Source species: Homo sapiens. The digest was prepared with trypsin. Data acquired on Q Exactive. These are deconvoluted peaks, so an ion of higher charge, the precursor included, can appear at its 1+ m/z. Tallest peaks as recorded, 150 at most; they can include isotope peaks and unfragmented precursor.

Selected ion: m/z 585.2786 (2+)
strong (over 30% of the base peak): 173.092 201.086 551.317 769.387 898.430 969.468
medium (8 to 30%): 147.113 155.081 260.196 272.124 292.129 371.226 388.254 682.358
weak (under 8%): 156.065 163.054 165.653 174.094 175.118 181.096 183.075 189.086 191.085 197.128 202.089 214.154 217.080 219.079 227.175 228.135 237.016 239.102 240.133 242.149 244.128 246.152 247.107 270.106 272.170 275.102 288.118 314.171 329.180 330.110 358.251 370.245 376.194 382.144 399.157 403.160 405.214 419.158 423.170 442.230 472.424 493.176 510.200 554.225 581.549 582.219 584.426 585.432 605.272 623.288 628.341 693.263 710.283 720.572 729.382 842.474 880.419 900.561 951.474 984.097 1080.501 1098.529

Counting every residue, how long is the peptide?
10 amino acid residues.

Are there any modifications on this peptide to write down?
No, none to report.

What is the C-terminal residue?
Lysine, symbol K.

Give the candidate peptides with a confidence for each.
AEAESMYQIK
Conf.: 99%
Other candidates: none in contention

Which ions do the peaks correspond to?
147.113 y1 | 173.092 a2 | 174.094 a2 isotope | 183.075 b2-H2O | 189.086 ES-CO internal | 191.085 SM-CO internal | 201.086 b2 | 202.089 b2 isotope | 214.154 QI-CO internal | 217.080 ES internal | 219.079 SM internal | 242.149 QI internal | 244.128 a3 | 260.196 y2 | 270.106 AES-H2O internal | 272.124 b3 | 288.118 AES internal | 292.129 YQ internal | 370.245 y3-H2O | 371.226 y3-NH3 | 376.194 y6-H2O 2+ | 382.144 SMY internal | 388.254 y3 | 405.214 YQI internal | 419.158 AESM internal | 423.170 MYQ internal | 510.200 SMYQ internal | 551.317 y4 | 682.358 y5 | 769.387 y6 | 880.419 y7-H2O | 898.430 y7 | 969.468 y8 | 1080.501 y9-H2O

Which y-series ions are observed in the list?
y1, y2, y3, y4, y5, y6, y7 and y8.

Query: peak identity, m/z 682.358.
The ion at m/z 682.358 is y5, corresponding to the last 5 residues (MYQIK), charge 1+.

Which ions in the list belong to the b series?
b2 and b3.